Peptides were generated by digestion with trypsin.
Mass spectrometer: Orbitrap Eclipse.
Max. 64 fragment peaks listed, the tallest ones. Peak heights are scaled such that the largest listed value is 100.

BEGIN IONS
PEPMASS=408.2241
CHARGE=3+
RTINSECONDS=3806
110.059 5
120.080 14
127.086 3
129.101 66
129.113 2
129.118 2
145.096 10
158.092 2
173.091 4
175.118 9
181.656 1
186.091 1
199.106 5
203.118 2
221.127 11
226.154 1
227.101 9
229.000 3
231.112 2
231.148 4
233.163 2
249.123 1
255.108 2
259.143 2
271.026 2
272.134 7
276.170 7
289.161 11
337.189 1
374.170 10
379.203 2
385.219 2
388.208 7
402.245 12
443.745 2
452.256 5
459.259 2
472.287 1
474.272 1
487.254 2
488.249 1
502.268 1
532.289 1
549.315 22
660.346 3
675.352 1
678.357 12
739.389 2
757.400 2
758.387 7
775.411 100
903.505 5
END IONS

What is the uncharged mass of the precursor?
With 1.00728 as the proton mass, (m/z − 1.00728) × 3 = 1221.650 Da.

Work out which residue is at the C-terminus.
Arginine, written R.

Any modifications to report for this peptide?
No reportable modification.

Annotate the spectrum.
120.08 = immonium F | 129.11 = immonium R | 145.10 = a2 | 158.09 = y1-NH3 | 173.09 = b2 | 175.12 = y1 | 199.11 = int. PE-CO | 221.13 = int. TF-CO | 226.15 = int. KP | 227.10 = int. PE | 231.11 = int. TF-H2O | 249.12 = int. TF | 272.13 = y2-NH3 | 276.17 = int. FK | 289.16 = y2 | 374.17 = int. PEF | 379.20 = y6-H2O^2+ | 385.22 = y3-NH3 | 388.21 = y6^2+ | 402.25 = y3 | 443.75 = y7-NH3^2+ | 452.26 = y7^2+ | 474.27 = int. TFKP | 487.25 = int. PEFI | 502.27 = int. FKPE | 532.29 = y4-NH3 | 549.32 = y4 | 660.35 = y5-H2O | 678.36 = y5 | 757.40 = y6-H2O | 758.39 = y6-NH3 | 775.41 = y6 | 903.51 = y7

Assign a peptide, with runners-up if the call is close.
1. ATFKPEFINR - 0.99

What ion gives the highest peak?
The m/z 775.411 peak is y6, meaning the last 6 residues (PEFINR), charge 1+.

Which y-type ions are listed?
y1, y2, y3, y4, y5, y6 and y7.